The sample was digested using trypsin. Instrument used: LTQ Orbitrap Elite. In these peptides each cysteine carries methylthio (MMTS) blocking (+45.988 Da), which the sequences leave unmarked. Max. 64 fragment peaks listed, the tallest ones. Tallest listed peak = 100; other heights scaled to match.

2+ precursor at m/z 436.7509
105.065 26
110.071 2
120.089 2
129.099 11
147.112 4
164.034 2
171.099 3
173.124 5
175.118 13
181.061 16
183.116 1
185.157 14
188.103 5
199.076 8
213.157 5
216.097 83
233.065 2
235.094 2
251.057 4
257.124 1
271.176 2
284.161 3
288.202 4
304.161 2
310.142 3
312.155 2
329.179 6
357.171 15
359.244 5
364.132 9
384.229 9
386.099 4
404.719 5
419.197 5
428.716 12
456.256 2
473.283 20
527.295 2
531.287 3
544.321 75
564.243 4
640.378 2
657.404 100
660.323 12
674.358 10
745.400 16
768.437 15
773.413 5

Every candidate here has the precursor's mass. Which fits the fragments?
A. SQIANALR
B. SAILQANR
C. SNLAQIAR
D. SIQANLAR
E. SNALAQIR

Final answer: A, SQIANALR. In terms of matched b and y ions, the counts are 8 for A, 1 for B, 2 for C, 5 for D and 2 for E.

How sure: 99%
Peak annotations:
175.118 → y1
188.103 → a2
216.097 → b2
257.124 → int(ANA)
271.176 → y2-NH3
288.202 → y2
312.155 → b3-NH3
329.179 → b3
359.244 → y3
456.256 → y4-NH3
473.283 → y4
527.295 → y5-NH3
544.321 → y5
640.378 → y6-NH3
657.404 → y6
768.437 → y7-NH3